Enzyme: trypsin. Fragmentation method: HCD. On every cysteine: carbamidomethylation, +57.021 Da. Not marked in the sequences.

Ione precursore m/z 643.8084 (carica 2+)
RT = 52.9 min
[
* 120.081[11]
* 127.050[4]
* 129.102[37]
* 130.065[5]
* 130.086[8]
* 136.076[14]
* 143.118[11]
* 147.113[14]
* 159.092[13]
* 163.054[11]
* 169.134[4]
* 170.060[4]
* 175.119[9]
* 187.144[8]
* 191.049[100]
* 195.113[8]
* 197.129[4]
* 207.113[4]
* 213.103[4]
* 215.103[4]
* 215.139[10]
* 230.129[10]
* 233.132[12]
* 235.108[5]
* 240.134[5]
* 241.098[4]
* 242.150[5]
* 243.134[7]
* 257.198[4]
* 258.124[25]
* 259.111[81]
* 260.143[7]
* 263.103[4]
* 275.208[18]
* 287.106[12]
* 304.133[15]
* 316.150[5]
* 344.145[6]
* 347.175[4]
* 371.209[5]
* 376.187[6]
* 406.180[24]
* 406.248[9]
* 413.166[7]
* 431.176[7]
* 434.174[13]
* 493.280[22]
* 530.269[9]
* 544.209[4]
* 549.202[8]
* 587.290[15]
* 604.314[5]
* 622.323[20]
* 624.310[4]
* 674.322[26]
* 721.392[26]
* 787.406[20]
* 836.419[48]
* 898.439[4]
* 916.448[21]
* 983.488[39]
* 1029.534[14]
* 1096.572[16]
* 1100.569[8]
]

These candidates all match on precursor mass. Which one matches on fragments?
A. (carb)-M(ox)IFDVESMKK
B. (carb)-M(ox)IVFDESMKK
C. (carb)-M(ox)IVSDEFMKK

(A)

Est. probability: 99%
Ion assignments: imm F = 120.081 | y1-H2O = 129.102 | y1-NH3 = 130.086 | y1 = 147.113 | a1 = 163.054 | b1 = 191.049 | int(DV) = 215.103 | int(FD-CO) = 235.108 | b2-CH4SO = 240.134 | y2-H2O = 257.198 | int(MK) = 260.143 | int(FD) = 263.103 | y2 = 275.208 | b2 = 304.133 | int(VES) = 316.150 | int(DVE) = 344.145 | int(SMK) = 347.175 | int(IFD) = 376.187 | y3 = 406.248 | int(DVES) = 431.176 | y4 = 493.280 | y5-H2O = 604.314 | y5 = 622.323 | y6 = 721.392 | y7 = 836.419 | y8 = 983.488 | y9 = 1096.572